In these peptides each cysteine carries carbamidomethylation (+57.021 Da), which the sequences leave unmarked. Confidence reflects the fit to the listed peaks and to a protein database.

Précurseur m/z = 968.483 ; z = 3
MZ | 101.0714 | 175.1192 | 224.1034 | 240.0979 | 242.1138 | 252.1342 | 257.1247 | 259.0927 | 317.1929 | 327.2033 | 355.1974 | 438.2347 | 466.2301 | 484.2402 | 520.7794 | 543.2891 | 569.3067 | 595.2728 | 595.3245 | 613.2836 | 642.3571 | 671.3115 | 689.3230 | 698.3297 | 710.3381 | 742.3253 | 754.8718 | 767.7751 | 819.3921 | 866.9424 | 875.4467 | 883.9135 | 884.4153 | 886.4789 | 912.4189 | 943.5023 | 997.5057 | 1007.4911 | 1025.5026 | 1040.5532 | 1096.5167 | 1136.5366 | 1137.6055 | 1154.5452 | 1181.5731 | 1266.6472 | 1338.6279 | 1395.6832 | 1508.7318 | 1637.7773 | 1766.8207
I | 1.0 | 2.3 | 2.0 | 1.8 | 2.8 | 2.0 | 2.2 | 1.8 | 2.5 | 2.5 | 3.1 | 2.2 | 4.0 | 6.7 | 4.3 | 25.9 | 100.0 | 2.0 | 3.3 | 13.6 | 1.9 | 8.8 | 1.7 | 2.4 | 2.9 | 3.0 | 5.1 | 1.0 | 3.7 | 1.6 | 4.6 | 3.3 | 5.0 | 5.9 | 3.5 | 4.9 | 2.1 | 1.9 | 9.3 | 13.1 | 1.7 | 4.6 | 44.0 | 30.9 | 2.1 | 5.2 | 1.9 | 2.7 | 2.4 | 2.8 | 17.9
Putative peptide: EAGARGEPSGIEPSGLEEPPGPFVPEAAR
Estimated probability: 0.99
PTMs: none
Source protein: LIM domain-containing protein ajuba (AJUBA, Q96IF1)
Order not shown by the fragments: E1-G6, P8-G10, P13-S14, P22-F23, P25-E26
Ion assignments: [(175.1192, "y1"), (224.1034, "internal-PSG-H2O"), (240.0979, "b3-H2O"), (242.1138, "internal-PSG"), (252.1342, "internal-PPG"), (259.0927, "internal-EE"), (317.1929, "y3"), (355.1974, "internal-PSGI"), (484.2402, "internal-PSGIE"), (520.7794, "y10(2+)"), (543.2891, "y5"), (569.3067, "y11(2+)"), (595.3245, "internal-PPGPFV"), (613.2836, "internal-PSGLEE"), (642.3571, "y6"), (671.3115, "b7"), (689.3230, "b15-H2O(2+)"), (698.3297, "b15(2+)"), (754.8718, "b16(2+)"), (819.3921, "b17(2+)"), (875.4467, "y17(2+)"), (883.9135, "b18(2+)"), (884.4153, "b18(2+) M+1"), (886.4789, "y8"), (912.4189, "b10"), (943.5023, "y9"), (997.5057, "a11"), (1007.4911, "b11-H2O"), (1025.5026, "b11"), (1040.5532, "y10"), (1136.5366, "b12-H2O"), (1137.6055, "y11"), (1154.5452, "b12"), (1181.5731, "y23(2+)"), (1266.6472, "y12"), (1338.6279, "b14"), (1395.6832, "y13"), (1508.7318, "b16"), (1637.7773, "b17"), (1766.8207, "b18")]

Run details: The sample originates from Homo sapiens. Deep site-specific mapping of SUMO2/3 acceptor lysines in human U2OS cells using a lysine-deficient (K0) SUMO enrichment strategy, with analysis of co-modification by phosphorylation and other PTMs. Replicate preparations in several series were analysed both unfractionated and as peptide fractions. Proteolysis was carried out with trypsin. Acquired with HCD fragmentation.